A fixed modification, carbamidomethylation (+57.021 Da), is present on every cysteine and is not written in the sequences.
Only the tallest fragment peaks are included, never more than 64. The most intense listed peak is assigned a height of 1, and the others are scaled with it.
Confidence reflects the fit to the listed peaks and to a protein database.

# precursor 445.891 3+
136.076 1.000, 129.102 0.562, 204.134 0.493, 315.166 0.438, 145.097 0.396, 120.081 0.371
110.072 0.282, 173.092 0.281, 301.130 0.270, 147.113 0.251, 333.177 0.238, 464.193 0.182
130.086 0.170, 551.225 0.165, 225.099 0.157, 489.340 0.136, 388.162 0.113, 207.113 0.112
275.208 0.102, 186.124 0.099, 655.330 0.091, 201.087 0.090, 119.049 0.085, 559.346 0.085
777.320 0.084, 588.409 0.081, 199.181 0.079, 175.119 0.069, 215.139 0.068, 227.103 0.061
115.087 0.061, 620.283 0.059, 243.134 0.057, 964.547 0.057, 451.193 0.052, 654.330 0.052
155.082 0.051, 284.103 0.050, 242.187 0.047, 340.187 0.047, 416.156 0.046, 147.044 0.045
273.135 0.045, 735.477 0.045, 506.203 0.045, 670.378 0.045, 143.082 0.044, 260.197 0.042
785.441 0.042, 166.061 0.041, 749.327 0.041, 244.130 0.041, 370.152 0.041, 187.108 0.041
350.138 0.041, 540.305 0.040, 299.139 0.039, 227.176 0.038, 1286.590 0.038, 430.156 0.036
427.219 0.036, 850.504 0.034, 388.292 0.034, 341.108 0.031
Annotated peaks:
110.072 → imm. H
129.102 → y1-H2O
130.086 → y1-NH3
136.076 → imm. Y
147.113 → y1
186.124 → y2-H2O
187.108 → y2-NH3
199.181 → int LI-CO
204.134 → y2
215.139 → int EL-CO
225.099 → int HS
227.103 → int PE
227.176 → int LI
243.134 → int EL
273.135 → int YH-CO
299.139 → a2
301.130 → int YH
315.166 → y3-H2O
333.177 → y3
340.187 → int PEL
370.152 → int YHS-H2O
388.162 → int YHS
427.219 → int SPEL
451.193 → int HSPE
464.193 → b3
551.225 → b4
559.346 → y5
670.378 → y6-H2O
749.327 → a6
777.320 → b6
785.441 → y7
Putative peptide: YYHSPELIEGK
Reliability: 0.95
Other possibilities: none
Chemical formula: C62H90N14O19
Share of listed intensity explained: 66%
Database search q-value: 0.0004
Order taken from the database: Y1-H3, P5-E6

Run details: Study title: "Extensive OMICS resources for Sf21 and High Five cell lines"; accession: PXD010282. Species listed for the study: Spodoptera frugiperda and Trichoplusia ni. The digesting enzyme was trypsin. Peaks come from MaxQuant's processed lists, in which most multiply charged fragments are given as 1+.